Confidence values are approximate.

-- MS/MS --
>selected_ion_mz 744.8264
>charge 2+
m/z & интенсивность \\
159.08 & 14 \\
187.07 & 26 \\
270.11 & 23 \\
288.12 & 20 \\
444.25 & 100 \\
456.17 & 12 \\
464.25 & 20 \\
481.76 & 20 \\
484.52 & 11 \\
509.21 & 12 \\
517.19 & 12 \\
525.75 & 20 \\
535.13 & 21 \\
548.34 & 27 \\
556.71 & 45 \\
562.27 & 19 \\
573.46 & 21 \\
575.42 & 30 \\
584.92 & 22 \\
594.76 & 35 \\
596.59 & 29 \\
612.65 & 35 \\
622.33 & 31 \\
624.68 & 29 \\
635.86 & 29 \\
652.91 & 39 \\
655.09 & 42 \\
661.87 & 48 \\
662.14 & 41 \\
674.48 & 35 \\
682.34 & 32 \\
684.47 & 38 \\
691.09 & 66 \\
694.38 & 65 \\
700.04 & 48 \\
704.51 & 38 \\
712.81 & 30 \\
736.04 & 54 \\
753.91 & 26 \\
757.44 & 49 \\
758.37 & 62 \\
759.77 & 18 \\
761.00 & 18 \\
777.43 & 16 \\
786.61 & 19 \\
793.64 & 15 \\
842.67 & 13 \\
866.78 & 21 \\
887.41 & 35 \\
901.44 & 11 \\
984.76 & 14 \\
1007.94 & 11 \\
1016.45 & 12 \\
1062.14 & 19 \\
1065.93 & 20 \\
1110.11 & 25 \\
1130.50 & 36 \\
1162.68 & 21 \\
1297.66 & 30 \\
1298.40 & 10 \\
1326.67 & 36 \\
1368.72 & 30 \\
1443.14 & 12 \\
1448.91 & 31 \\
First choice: GETANEEGEQPAEK
Match probability: 0.99
Molecular formula: C59H93N17O28 | Theoretical neutral mass: 1487.6376 Da | Explained intensity: 18% | Backbone bonds with an ion: 7 of 13 | Organism: Trypanosoma brucei | Neutral mass: 1487.638 Da | Residues whose order the peaks leave open: G1-E2, G8-Q10, P11-K14
Peak identities:
- y4, 444.25
- y7, 758.37
- y10, 1130.50
- y8, 887.41
- b2, 187.07
- b3-H2O, 270.11
- b3, 288.12
- a2, 159.08
- b5-NH3, 456.17
- y9, 1016.45

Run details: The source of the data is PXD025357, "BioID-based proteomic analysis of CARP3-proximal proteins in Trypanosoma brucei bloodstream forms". The sample derives from Trypanosoma brucei. Digestion was done with trypsin. Instrument of acquisition: Q Exactive. Fragment m/z values are singly charged equivalents where a charge could be assigned, and as recorded otherwise.